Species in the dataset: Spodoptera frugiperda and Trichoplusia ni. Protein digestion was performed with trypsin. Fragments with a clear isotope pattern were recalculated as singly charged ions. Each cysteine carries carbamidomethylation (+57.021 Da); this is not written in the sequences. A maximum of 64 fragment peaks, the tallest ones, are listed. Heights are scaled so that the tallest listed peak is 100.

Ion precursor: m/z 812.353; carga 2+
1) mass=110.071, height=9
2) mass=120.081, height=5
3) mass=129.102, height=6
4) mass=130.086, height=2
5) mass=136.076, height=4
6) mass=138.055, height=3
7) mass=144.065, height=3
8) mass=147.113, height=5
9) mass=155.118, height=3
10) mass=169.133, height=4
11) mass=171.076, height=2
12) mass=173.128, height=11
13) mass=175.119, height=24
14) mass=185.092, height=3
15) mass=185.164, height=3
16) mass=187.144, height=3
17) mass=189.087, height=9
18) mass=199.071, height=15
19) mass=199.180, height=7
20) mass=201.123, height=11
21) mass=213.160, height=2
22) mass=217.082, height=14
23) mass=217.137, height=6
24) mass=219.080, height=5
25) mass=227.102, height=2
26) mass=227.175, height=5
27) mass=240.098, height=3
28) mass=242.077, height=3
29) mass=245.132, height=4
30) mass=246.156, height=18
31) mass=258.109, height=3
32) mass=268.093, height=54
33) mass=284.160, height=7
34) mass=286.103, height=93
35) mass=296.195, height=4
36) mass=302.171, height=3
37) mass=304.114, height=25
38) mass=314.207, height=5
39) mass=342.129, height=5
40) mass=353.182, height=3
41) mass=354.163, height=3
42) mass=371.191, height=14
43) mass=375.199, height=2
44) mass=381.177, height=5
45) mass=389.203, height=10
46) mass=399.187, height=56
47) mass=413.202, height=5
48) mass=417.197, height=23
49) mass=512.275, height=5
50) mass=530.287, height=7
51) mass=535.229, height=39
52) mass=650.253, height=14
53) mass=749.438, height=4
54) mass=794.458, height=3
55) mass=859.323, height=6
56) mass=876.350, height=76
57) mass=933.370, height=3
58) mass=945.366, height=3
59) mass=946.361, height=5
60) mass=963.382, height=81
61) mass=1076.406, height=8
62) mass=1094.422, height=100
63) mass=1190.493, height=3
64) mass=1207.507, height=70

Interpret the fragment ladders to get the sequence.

The precursor at m/z 812.353, charge 2+, has a neutral mass of 1622.691 Da.

In the y series, reading runs from the C-terminus and begins at water plus a proton (19.018):
y1 175.119: +156.101 = R
y2 246.156: +71.037 = A
y3 375.199: +129.043 = E
y4 535.229: +160.030 = C(+57.02)
y5 650.253: +115.024 = D
y7 876.350: +226.097 = perhaps E + P (order unknown)
y8 963.382: +87.032 = S
y9 1094.422: +131.040 = M
y10 1207.507: +113.085 = L/I
The last y ion falls 416.19 short of MH+, which corresponds to a gap, not read here

Take a proton (1.007) as the start and read the b series from the N-terminus:
b2 217.082: +216.075 = perhaps D + T, or E + S (order unknown)
b3 304.114: +87.032 = S
b4 417.197: +113.083 = L/I

From these steps alone: <216.075>SLLMS<226.097>DCEAR. Mass does not tell L from I, so L stands for either.

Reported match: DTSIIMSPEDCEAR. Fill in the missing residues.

- DT: calculated 216.075, observed 216.075
- PE: calculated 226.095, observed 226.097
Peptide mass: 1622.692 Da (calculated).

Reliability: 0.99
Identified fragments:
173.13,internal SI-CO
175.12,y1
185.09,internal SP
189.09,a2
199.07,b2-H2O
199.18,internal II-CO
201.12,internal SI
217.08,b2
217.14,internal IM-CO
219.08,internal MS
227.10,internal PE
227.18,internal II
245.13,internal IM
246.16,y2
284.16,internal TSI-H2O
286.10,b3-H2O
296.20,internal SII-H2O
302.17,internal TSI
304.11,b3
314.21,internal SII
342.13,internal PED
375.20,y3
389.20,a4
399.19,b4-H2O
417.20,b4
512.28,b5-H2O
535.23,y4
650.25,y5
859.32,y7-NH3
876.35,y7
945.37,y8-H2O
946.36,y8-NH3
963.38,y8
1076.41,y9-H2O
1094.42,y9
1207.51,y10